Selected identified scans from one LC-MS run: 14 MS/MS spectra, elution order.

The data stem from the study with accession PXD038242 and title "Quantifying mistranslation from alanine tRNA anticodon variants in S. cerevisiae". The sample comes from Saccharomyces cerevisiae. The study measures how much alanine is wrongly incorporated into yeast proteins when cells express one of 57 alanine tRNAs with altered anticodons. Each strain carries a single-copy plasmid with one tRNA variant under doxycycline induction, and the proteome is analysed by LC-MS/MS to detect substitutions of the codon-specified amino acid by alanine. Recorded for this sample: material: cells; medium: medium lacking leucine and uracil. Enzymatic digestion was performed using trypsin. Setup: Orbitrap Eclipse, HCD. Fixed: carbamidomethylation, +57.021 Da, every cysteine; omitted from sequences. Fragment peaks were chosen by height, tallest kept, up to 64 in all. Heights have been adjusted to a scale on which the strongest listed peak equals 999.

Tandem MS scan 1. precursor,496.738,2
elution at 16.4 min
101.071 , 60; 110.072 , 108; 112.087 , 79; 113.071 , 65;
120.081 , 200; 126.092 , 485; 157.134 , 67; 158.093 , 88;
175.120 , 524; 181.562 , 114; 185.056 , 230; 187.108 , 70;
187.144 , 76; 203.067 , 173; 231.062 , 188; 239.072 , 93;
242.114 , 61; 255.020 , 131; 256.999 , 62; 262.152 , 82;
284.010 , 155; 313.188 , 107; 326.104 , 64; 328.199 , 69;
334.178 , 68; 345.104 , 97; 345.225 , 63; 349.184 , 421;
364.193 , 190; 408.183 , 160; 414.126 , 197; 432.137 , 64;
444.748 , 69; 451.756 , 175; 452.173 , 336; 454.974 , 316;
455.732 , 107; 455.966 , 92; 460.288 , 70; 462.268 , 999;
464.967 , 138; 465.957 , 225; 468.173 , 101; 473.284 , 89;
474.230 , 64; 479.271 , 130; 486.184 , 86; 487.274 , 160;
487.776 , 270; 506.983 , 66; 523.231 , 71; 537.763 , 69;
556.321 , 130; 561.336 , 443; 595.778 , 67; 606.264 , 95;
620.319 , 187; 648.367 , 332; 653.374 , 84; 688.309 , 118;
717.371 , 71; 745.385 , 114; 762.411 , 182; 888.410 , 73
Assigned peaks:
175.120  y1 +R
262.152  y2 +S
349.184  y3 +S
462.268  y4 +I
561.336  y5 +V
648.367  y6 +S
762.411  y7 +N
231.062  b2 +DD
345.104  b3 +N
432.137  b4 +S
158.093  y1-17
745.385  y7-17
414.126  b4-18
203.067  a2
112.087  immonium R-17
Best candidate: DDNSVISSR, almost certain
Explained intensity: 39%
Taxon: Saccharomyces cerevisiae

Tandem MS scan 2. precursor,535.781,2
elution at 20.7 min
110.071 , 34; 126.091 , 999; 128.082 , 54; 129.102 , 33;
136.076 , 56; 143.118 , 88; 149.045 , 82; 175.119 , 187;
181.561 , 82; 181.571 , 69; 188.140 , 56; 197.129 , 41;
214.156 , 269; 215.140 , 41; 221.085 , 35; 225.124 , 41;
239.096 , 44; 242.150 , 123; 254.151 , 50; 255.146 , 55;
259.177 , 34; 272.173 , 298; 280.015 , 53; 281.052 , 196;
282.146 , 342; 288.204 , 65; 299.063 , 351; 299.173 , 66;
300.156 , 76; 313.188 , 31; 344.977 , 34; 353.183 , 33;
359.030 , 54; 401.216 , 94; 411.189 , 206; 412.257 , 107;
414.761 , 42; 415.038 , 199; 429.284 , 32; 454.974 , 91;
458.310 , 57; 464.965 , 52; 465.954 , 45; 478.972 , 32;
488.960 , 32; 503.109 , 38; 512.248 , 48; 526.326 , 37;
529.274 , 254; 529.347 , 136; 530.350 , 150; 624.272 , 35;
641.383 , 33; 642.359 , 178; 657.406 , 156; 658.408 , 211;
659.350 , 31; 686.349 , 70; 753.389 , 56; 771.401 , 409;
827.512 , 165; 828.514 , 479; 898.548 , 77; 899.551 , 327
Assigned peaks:
175.119  y1 +R
272.173  y2 +P
401.216  y3 +E
529.274  y4 +Q
642.359  y5 +I
771.401  y6 +E
300.156  b2 +EK[Acetyl]
255.146  y2-17
512.248  y4-17
753.389  y6-18
282.146  b2-18
411.189  b3-18
126.091  immonium K(ac)-17
143.118  immonium K(ac)
Best candidate: EK[Acetyl]EIQEPR, almost certain
Explained intensity: 41%
Taxon: Saccharomyces cerevisiae

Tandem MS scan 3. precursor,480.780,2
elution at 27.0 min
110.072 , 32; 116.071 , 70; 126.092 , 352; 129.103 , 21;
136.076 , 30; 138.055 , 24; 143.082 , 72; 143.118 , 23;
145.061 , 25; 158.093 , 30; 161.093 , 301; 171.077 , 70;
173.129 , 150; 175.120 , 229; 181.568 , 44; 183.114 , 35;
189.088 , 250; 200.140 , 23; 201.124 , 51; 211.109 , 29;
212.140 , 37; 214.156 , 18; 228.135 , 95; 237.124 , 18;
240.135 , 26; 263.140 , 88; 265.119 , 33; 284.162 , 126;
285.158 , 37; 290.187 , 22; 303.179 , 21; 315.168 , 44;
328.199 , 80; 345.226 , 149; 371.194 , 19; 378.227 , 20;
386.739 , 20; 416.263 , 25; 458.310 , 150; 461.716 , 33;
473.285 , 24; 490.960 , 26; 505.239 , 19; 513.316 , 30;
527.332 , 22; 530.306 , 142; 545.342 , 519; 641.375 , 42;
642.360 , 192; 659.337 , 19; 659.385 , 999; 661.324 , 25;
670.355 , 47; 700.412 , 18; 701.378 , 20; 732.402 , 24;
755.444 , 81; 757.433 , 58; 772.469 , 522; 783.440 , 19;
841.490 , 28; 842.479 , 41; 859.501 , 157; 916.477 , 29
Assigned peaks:
175.120  y1 +R
345.226  y2 +K[Acetyl]
458.310  y3 +I
545.342  y4 +S
659.385  y5 +N
772.469  y6 +L
386.739  y6^2+
859.501  y7 +S
189.088  b2 +TS
158.093  y1-17
328.199  y2-17
527.332  y4-18
641.375  y5-18
642.360  y5-17
755.444  y6-17
378.227  y6-17^2+
841.490  y7-18
842.479  y7-17
171.077  b2-18
284.162  b3-18
161.093  a2
173.129  int. SL-28
183.114  int. SL-18
200.140  int. LN-28
201.124  int. SL
228.135  int. LN
315.168  int. SLN
126.092  immonium K(ac)-17
143.118  immonium K(ac)
Best candidate: TSLNSIK[Acetyl]R, almost certain
Explained intensity: 80%

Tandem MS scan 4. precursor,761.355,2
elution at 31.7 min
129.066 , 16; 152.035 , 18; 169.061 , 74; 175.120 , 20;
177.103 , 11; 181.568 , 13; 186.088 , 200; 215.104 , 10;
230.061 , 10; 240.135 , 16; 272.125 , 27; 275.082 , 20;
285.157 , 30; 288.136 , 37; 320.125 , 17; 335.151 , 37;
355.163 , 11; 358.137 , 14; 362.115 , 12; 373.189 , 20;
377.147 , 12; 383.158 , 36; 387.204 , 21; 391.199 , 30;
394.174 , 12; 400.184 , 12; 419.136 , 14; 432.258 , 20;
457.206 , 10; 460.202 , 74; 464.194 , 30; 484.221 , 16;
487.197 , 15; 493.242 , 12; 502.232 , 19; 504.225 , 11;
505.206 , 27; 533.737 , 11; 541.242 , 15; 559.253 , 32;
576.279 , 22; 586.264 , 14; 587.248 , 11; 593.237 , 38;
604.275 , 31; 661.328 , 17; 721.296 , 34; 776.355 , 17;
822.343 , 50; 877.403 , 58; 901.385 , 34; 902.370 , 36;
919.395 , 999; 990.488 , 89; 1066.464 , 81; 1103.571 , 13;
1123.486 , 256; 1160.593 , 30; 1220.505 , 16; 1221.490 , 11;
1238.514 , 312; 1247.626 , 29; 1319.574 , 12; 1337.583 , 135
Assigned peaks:
175.120  y1 +R
432.258  y4 +GTV
661.328  y6 +ND
776.355  y7 +D
877.403  y8 +T
990.488  y9 +L
1103.571  y10 +I
1160.593  y11 +G
1247.626  y12 +S
275.082  b2 +CN
362.115  b3 +S
419.136  b4 +G
Best candidate: CNSGILTDNDGTVR, highly likely
Explained intensity: 10%
Taxon: Saccharomyces cerevisiae

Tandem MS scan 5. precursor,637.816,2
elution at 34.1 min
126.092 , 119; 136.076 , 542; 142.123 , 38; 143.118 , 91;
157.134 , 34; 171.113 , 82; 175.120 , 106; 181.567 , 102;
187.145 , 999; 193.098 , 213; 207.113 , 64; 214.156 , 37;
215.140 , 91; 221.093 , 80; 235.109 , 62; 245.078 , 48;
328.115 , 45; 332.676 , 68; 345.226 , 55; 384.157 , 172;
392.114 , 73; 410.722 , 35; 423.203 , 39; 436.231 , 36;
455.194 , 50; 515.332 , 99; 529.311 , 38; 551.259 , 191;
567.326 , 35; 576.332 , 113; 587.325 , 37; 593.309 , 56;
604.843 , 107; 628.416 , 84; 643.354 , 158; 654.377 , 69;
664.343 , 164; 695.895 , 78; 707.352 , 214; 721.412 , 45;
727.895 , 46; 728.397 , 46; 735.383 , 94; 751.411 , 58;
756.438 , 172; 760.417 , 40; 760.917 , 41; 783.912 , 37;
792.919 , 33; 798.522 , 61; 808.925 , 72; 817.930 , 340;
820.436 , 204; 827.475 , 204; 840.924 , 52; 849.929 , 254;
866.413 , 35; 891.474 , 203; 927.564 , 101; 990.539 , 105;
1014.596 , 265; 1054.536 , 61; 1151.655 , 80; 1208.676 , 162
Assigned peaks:
175.120  y1 +R
423.203  y3 +M[Oxidation]T
593.309  y4 +K[Acetyl]
707.352  y5 +N
820.436  y6 +L
410.722  y6^2+
891.474  y7 +A
1054.536  y8 +Y
221.093  b2 +GY
384.157  b3 +Y
455.194  b4 +A
529.311  y4-64
643.354  y5-64
756.438  y6-64
827.475  y7-64
990.539  y8-64
193.098  a2
126.092  immonium K(ac)-17
136.076  immonium Y
143.118  immonium K(ac)
Best candidate: GYYALNK[Acetyl]M[Oxidation]TR, almost certain
Explained intensity: 38%
Taxon: Saccharomyces cerevisiae

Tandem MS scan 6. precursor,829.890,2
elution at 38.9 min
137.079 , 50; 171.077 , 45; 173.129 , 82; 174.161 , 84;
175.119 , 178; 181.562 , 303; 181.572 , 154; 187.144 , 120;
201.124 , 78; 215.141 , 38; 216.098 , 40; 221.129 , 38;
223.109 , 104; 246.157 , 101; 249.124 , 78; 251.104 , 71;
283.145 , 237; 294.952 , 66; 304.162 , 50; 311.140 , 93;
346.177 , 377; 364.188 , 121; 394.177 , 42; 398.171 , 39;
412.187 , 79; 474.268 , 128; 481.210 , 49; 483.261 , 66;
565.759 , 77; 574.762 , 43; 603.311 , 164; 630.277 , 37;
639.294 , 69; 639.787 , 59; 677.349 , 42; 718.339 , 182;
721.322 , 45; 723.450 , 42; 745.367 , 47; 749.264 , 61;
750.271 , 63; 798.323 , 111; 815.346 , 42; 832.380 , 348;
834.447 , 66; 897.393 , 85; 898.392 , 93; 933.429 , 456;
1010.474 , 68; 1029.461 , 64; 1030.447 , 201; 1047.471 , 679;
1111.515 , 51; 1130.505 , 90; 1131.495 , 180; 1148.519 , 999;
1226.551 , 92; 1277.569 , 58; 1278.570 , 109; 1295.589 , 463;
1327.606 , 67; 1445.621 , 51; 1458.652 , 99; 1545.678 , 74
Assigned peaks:
175.119  y1 +R
304.162  y2 +E
474.268  y3 +K[Acetyl]
603.311  y4 +E
718.339  y5 +D
832.380  y6 +N
933.429  y7 +T
1047.471  y8 +N
1148.519  y9 +T
574.762  y9^2+
1295.589  y10 +F
1458.652  y11 +Y
1545.678  y12 +S
201.124  b2 +LS
364.188  b3 +Y
1029.461  y8-18
1030.447  y8-17
1130.505  y9-18
1131.495  y9-17
565.759  y9-18^2+
1277.569  y10-18
1278.570  y10-17
639.294  y10-18^2+
639.787  y10-17^2+
721.322  y11-17^2+
346.177  b3-18
173.129  a2
216.098  int. TN
221.129  int. FT-28
223.109  int. SY-28
249.124  int. FT
251.104  int. SY
283.145  int. YF-28
311.140  int. YF
394.177  int. YFT-18
398.171  int. SYF
412.187  int. YFT
Best candidate: LSYFTNTNDEK[Acetyl]ER, almost certain
Explained intensity: 75%
Taxon: Saccharomyces cerevisiae

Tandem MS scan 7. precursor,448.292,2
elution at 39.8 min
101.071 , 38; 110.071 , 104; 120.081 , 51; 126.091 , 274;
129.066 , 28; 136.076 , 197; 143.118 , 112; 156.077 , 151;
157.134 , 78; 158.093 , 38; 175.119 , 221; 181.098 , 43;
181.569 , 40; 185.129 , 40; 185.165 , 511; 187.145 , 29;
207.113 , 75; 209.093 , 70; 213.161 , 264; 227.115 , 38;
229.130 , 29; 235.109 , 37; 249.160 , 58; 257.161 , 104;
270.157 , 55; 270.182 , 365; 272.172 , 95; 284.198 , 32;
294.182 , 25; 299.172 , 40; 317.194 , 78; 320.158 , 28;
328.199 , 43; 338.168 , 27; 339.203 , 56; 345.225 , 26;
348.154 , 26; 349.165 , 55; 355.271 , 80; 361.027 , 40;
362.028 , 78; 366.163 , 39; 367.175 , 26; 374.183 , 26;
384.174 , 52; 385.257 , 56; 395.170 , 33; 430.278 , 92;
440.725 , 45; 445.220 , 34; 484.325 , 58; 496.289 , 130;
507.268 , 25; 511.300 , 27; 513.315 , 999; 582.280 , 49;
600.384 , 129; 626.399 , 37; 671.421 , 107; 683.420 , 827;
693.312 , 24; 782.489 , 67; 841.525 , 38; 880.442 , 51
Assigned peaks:
175.119  y1 +R
345.225  y2 +K[Acetyl]
513.315  y4 +PA
257.161  y4^2+
626.399  y5 +I
683.420  y6 +G
782.489  y7 +V
213.161  b2 +LV
270.182  b3 +G
158.093  y1-17
328.199  y2-17
496.289  y4-17
185.165  a2
339.203  int. PAK[Acetyl]
126.091  immonium K(ac)-17
143.118  immonium K(ac)
Best candidate: LVGIPAK[Acetyl]R, almost certain
Explained intensity: 60%
Taxon: Saccharomyces cerevisiae

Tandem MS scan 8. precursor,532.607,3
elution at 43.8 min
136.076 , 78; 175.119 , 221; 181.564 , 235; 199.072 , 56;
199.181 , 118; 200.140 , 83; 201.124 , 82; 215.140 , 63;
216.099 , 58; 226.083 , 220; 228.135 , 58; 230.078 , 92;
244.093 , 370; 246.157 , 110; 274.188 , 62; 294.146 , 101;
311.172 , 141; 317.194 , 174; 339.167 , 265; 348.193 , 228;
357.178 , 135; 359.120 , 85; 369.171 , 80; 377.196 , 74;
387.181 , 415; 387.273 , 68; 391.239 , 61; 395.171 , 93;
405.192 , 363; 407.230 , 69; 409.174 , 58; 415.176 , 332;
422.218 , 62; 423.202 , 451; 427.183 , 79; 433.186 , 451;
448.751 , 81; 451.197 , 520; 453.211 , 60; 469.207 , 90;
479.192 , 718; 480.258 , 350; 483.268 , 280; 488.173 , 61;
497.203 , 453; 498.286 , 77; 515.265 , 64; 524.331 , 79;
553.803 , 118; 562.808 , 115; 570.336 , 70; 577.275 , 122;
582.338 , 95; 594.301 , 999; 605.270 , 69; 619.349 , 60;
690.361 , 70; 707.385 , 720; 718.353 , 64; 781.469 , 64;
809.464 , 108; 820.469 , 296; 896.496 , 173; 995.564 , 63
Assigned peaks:
175.119  y1 +R
274.188  y2 +V
387.273  y3 +L
524.331  y4 +H
781.469  y6 +SK[Acetyl]
391.239  y6^2+
896.496  y7 +D
448.751  y7^2+
995.564  y8 +V
498.286  y8^2+
562.808  y9^2+ +E
619.349  y10^2+ +I
230.078  b2 +DN
359.120  b3 +E
605.270  b10^2+
553.803  y9-18^2+
Best candidate: DNEIEVDSK[Acetyl]HLVR, highly likely
Explained intensity: 13%
Taxon: Saccharomyces cerevisiae
Probably co-isolated: ENLLNYAAR/2 at m/z 532.28, with b2 244.093, y2 246.157, y3 317.194, b3 357.178, y4 480.258, y5 594.301, y6 707.385, y7 820.469

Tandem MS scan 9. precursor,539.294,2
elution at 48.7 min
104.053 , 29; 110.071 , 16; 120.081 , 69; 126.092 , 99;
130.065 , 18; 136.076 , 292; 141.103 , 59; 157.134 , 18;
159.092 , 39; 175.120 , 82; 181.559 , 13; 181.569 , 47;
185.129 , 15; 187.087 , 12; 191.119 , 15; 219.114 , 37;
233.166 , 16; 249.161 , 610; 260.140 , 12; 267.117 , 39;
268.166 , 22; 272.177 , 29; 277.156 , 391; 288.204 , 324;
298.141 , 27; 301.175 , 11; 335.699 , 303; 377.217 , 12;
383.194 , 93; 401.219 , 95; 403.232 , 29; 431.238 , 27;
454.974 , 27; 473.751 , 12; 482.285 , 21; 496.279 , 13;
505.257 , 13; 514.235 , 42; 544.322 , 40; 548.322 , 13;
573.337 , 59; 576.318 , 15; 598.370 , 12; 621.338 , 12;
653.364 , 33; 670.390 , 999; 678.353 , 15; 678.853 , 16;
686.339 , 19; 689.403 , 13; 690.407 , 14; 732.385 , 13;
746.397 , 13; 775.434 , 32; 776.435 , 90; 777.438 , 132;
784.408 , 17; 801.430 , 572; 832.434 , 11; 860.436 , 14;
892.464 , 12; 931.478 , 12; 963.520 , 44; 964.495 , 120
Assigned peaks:
175.120  y1 +R
288.204  y2 +I
403.232  y3 +D
573.337  y4 +K[Acetyl]
670.390  y5 +P
335.699  y5^2+
801.430  y6 +M
401.219  y6^2+
964.495  y7 +Y
277.156  b2 +LY
653.364  y5-17
784.408  y6-17
473.751  y7-18^2+
249.161  a2
268.166  int. PK[Acetyl]
383.194  int. PK[Acetyl]D
496.279  int. PK[Acetyl]DI
514.235  int. MPK[Acetyl]D
104.053  immonium M
126.092  immonium K(ac)-17
136.076  immonium Y
Best candidate: LYMPK[Acetyl]DIR, almost certain
Explained intensity: 79%
Taxon: Saccharomyces cerevisiae

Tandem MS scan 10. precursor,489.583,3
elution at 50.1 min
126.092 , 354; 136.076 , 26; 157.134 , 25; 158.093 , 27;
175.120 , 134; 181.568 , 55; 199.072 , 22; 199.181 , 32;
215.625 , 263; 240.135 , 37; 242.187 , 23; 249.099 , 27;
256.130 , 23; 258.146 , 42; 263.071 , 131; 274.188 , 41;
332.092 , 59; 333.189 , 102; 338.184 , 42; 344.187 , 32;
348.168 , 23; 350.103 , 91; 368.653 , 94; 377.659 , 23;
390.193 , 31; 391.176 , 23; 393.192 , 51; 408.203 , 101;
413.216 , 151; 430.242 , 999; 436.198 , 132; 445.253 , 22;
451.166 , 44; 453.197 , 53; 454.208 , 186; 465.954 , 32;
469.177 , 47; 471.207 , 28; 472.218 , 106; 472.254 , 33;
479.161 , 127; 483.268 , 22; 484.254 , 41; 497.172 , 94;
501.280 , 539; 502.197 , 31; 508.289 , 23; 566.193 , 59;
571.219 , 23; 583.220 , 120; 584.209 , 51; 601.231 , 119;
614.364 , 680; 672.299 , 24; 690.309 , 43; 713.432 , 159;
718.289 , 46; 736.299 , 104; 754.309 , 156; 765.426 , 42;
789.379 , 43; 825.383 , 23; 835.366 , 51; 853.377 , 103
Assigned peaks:
175.120  y1 +R
333.189  y3 +GT
430.242  y4 +P
215.625  y4^2+
501.280  y5 +A
614.364  y6 +L
713.432  y7 +V
263.071  b2 +M[Oxidation]D
350.103  b3 +S
497.172  b4 +F
584.209  b5 +S
754.309  b6 +K[Acetyl]
377.659  b6^2+
853.377  b7 +V
158.093  y1-17
413.216  y4-17
483.268  y5-18
484.254  y5-17
199.072  b2-64
332.092  b3-18
479.161  b4-18
566.193  b5-18
690.309  b6-64
736.299  b6-18
368.653  b6-18^2+
789.379  b7-64
835.366  b7-18
469.177  a4
825.383  a7
240.135  int. SK[Acetyl]-18
256.130  int. PGT
258.146  int. SK[Acetyl]
126.092  immonium K(ac)-17
Best candidate: M[Oxidation]DSFSK[Acetyl]VLAPGTR, almost certain
Explained intensity: 75%
Taxon: Saccharomyces cerevisiae

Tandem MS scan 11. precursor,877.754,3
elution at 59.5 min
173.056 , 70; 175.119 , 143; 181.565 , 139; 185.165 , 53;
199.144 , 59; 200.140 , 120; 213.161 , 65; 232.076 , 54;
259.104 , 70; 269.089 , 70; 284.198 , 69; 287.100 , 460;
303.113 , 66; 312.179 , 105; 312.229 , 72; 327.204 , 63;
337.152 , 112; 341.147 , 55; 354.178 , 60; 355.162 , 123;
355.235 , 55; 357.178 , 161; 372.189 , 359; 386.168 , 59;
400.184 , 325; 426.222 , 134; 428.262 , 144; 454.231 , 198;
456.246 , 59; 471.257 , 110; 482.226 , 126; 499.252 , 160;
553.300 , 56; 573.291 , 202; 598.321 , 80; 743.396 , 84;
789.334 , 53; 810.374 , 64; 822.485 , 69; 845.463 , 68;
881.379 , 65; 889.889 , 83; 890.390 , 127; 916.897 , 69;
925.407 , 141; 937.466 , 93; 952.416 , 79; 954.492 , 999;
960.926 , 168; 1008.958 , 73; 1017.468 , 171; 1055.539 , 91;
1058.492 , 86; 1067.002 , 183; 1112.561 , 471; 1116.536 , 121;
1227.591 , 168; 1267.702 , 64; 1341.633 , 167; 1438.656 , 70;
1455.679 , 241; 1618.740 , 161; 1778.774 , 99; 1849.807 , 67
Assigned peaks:
175.119  y1 +R
312.179  y2 +H
426.222  y3 +N
573.291  y4 +F
743.396  y5 +K[Acetyl]
954.492  y7 +PN
1055.539  y8 +T
1112.561  y9 +G
1227.591  y10 +D
1341.633  y11 +N
1455.679  y12 +N
1618.740  y13 +Y
1778.774  y14 +C
889.889  y14^2+
1849.807  y15 +A
925.407  y15^2+
960.926  y16^2+ +A
1017.468  y17^2+ +L
1067.002  y18^2+ +V
1116.536  y19^2+ +V
173.056  b2 +GD
287.100  b3 +N
400.184  b4 +I
499.252  b5 +V
598.321  b6 +V
937.466  y7-17
1438.656  y12-17
881.379  y14-17^2+
916.897  y15-17^2+
952.416  y16-17^2+
1008.958  y17-17^2+
1058.492  y18-17^2+
269.089  b3-18
482.226  b5-17
259.104  a3
372.189  a4
471.257  a5
185.165  int. IV-28
199.144  int. VV
213.161  int. IV
232.076  int. AC
284.198  int. VLA
303.113  int. AAC
312.229  int. IVV
327.204  int. NIV
355.235  int. VLAA
890.390  y14^2+ M+1
Best candidate: GDNIVVLAACYNNDGTPNK[Acetyl]FNHR, almost certain
Explained intensity: 81%
Taxon: Saccharomyces cerevisiae

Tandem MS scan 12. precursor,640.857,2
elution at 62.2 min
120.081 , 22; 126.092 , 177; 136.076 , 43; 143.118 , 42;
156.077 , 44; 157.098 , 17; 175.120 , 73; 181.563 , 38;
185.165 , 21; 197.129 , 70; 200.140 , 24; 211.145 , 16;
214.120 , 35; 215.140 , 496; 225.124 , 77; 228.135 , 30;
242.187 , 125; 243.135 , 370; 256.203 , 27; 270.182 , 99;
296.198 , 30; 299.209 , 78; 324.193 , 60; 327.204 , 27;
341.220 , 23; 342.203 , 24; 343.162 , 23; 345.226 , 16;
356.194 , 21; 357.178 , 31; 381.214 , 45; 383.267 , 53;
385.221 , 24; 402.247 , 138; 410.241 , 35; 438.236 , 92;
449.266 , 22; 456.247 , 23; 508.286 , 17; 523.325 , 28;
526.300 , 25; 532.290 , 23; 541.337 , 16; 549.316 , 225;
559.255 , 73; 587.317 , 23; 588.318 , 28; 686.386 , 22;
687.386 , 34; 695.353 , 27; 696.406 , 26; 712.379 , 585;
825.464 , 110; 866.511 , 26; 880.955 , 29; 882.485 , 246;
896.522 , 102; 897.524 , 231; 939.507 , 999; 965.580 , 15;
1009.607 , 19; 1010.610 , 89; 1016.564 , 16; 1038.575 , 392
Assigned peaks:
175.120  y1 +R
345.226  y2 +K[Acetyl]
402.247  y3 +G
549.316  y4 +F
712.379  y5 +Y
825.464  y6 +I
882.485  y7 +G
939.507  y8 +G
1038.575  y9 +V
243.135  b2 +EL
342.203  b3 +V
456.247  b5 +GG
385.221  y3-17
532.290  y4-17
695.353  y5-17
225.124  b2-18
324.193  b3-18
381.214  b4-18
438.236  b5-18
215.140  a2
157.098  int. VG
200.140  int. GK[Acetyl]-28
214.120  int. VGG
228.135  int. GK[Acetyl]
270.182  int. LVG
327.204  int. LVGG
120.081  immonium F
126.092  immonium K(ac)-17
136.076  immonium Y
143.118  immonium K(ac)
Best candidate: ELVGGIYFGK[Acetyl]R, almost certain
Explained intensity: 76%
Taxon: Saccharomyces cerevisiae

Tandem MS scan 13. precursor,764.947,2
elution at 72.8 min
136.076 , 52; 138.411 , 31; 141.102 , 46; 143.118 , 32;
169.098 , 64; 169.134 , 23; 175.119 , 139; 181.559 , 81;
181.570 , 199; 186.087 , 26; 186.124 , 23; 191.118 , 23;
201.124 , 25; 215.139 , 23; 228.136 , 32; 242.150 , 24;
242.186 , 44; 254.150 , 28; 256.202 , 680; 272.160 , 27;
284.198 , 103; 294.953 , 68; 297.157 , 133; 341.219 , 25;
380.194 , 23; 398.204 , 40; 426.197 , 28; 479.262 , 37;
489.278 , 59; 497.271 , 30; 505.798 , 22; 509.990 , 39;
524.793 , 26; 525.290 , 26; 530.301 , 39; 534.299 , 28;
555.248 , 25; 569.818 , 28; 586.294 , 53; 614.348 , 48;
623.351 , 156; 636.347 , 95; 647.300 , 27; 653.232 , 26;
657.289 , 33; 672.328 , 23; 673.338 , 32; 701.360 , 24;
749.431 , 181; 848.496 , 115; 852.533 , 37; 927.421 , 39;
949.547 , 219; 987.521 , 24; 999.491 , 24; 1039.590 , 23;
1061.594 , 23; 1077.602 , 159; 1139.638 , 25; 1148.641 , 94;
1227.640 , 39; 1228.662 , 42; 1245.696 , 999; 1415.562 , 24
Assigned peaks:
175.119  y1 +R
489.278  y4 +NSL
636.347  y5 +F
749.431  y6 +L
848.496  y7 +V
949.547  y8 +T
1077.602  y9 +Q
1148.641  y10 +A
1245.696  y11 +P
623.351  y11^2+
284.198  b2 +K[Acetyl]I
530.301  y9-18^2+
1228.662  y11-17
614.348  y11-18^2+
143.118  a1
256.202  a2
141.102  int. PA-28
169.098  int. PA
201.124  int. TV
297.157  int. PAQ
398.204  int. PAQT
497.271  int. PAQTV
Best candidate: K[Acetyl]IPAQTVLFNSLR, almost certain
Explained intensity: 70%
Taxon: Saccharomyces cerevisiae

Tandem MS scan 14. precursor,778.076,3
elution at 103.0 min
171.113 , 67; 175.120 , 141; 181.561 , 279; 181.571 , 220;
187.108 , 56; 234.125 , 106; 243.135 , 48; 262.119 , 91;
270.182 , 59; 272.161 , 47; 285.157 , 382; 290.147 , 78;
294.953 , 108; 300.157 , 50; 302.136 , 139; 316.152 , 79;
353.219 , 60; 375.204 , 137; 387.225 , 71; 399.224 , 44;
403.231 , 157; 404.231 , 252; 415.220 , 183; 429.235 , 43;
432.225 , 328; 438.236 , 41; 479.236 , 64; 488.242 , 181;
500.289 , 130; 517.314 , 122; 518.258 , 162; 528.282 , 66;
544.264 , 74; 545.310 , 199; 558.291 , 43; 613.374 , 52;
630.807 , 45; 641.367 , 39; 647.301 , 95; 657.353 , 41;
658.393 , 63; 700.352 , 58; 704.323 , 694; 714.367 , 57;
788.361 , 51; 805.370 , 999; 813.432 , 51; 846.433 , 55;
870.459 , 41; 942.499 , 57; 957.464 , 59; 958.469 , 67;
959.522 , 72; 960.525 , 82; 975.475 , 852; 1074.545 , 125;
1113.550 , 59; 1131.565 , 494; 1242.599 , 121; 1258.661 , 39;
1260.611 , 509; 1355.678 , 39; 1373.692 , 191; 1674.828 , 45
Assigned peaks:
175.120  y1 +R
290.147  y2 +D
403.231  y3 +I
518.258  y4 +D
647.301  y5 +E
704.323  y6 +G
805.370  y7 +T
975.475  y8 +K[Acetyl]
488.242  y8^2+
1074.545  y9 +V
1131.565  y10 +G
1260.611  y11 +E
630.807  y11^2+
1373.692  y12 +I
1674.828  y15 +SDV
171.113  b2 +GL
285.157  b3 +N
432.225  b4 +F
545.310  b5 +I
658.393  b6 +I
959.522  b9 +SDV
1258.661  b12 +IEG
957.464  y8-18
479.236  y8-18^2+
1113.550  y10-18
1242.599  y11-18
1355.678  y12-18
528.282  b5-17
641.367  b6-17
942.499  b9-17
404.231  a4
517.314  a5
234.125  int. NF-28
243.135  int. IE
262.119  int. NF
270.182  int. VK[Acetyl]
272.161  int. K[Acetyl]T
300.157  int. IEG
302.136  int. SDV
316.152  int. ISD
375.204  int. LNF
399.224  int. VIEG
415.220  int. ISDV
429.235  int. IISD
958.469  y8-18 M+1
960.525  b9 M+1
Best candidate: GLNFIISDVIEGVK[Acetyl]TGEDIDR, almost certain
Explained intensity: 84%
Taxon: Saccharomyces cerevisiae